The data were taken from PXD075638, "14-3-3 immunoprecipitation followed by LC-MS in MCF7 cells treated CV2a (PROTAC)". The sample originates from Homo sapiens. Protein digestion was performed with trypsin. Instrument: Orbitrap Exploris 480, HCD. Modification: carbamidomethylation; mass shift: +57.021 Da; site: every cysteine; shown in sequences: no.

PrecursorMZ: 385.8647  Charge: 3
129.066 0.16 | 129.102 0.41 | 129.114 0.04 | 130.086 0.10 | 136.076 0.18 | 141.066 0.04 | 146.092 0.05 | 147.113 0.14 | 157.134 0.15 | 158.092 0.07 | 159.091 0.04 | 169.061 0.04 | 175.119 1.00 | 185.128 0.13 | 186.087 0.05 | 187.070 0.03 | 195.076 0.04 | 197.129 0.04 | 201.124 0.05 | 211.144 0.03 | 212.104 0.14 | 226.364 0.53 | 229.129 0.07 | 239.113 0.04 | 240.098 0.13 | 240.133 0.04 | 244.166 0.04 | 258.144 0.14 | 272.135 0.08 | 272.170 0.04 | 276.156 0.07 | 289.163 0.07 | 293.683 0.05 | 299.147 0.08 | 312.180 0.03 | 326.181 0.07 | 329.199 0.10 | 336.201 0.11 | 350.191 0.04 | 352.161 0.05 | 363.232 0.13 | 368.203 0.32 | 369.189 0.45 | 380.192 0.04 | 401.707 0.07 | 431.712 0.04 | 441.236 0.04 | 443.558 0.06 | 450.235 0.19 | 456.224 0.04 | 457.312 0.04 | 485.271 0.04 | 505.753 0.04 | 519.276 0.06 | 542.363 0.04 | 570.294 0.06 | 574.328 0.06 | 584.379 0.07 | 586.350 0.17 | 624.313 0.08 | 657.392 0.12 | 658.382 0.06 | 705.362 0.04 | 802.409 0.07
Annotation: y1 147.113, y2 276.156, y4 519.276, y5 705.362, y6 802.409, y6^2 401.707, y7^2 450.235, y1-18 129.102, y1-17 130.086, y2-18 258.144, y7-18^2 441.236, y8-17^2 505.753, b2-18 239.113, b2-17 240.098, b7-18^2 431.712, a2 229.129, a3 326.181, precursor-17^3 380.192, imm. W 159.091
Sequence: QQPPWKDEK
Estimated confidence: very strong
Mods: none
Chemical formula: C52H78N14O16
Calculated mass: 1154.5720 Da
Intensity explained: 26%
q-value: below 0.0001
Source protein: CREB-regulated transcription coactivator 3 (CRTC3, Q6UUV7)
Protein positions: 139-147
Neutral mass: 1154.572 Da
Order not fixed by the main ion series: K6-D7